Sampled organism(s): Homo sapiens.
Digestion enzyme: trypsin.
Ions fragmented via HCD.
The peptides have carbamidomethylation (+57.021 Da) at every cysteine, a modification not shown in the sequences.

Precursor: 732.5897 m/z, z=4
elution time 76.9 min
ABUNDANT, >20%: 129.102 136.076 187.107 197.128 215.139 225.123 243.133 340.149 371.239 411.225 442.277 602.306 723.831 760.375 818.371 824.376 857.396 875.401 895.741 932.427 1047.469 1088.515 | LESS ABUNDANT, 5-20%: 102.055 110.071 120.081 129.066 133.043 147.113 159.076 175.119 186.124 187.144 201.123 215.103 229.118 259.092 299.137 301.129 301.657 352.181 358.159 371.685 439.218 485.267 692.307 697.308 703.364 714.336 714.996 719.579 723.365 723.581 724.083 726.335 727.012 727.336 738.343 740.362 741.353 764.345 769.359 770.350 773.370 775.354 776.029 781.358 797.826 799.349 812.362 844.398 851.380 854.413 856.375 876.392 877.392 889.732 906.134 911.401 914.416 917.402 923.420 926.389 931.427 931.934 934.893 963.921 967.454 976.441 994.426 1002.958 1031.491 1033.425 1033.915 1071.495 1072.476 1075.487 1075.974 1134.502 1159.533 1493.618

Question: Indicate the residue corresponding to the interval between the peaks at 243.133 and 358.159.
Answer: The residue matching the gap of 115.026 is aspartate (D), residue mass 115.027.

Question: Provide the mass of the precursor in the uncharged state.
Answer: Mass (neutral) 2926.330 Da, computed as (m/z − 1.00728) × 4.

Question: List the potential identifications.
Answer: ELDVEEAHAASTEEKEAGVGN(+0.98)GTCAPVR
Reliability: 99%

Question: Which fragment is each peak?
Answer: 102.055 a1, 110.071 imm(H), 129.066 int AG, 133.043 imm(C(cam)), 159.076 int AS, 175.119 y1, 186.124 y3++, 187.107 int DV-CO, 197.128 int PV, 201.123 int LD-CO, 215.103 int DV, 215.139 a2, 225.123 b2-H2O, 229.118 int LD, 243.133 b2, 259.092 int EE, 301.657 y5++, 340.149 b3-H2O, 352.181 y6++, 358.159 b3, 371.239 y3, 371.685 y7-H2O++, 439.218 b4-H2O, 442.277 y4, 602.306 y5, 697.308 b6-H2O, 738.343 y22+++, 760.375 y7, 773.370 y15++, 781.358 y23+++, 824.376 y24+++, 857.396 y25+++, 875.401 y8, 876.392 b16-NH3++, 895.741 y26+++, 911.401 b17-H2O++, 914.416 y9-H2O, 923.420 b8, 931.934 y18++, 932.427 y9, 967.454 y19++, 976.441 b9-H2O, 1002.958 y20++, 1031.491 y10, 1047.469 b10-H2O, 1071.495 y21++, 1075.487 b21-H2O++, 1075.974 b21-NH3++, 1088.515 y11, 1134.502 b11-H2O

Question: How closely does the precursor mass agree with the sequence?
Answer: Calculation gives m/z 732.5885, hence an error of +1.6 ppm.

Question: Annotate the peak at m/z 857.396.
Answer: m/z 857.396, ion y25+++, the last 25 residues (VEEAHAASTEEKEAGVGNGTCAPVR), charge 3+.

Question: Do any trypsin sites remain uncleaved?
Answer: Missed sites: 1, after K15.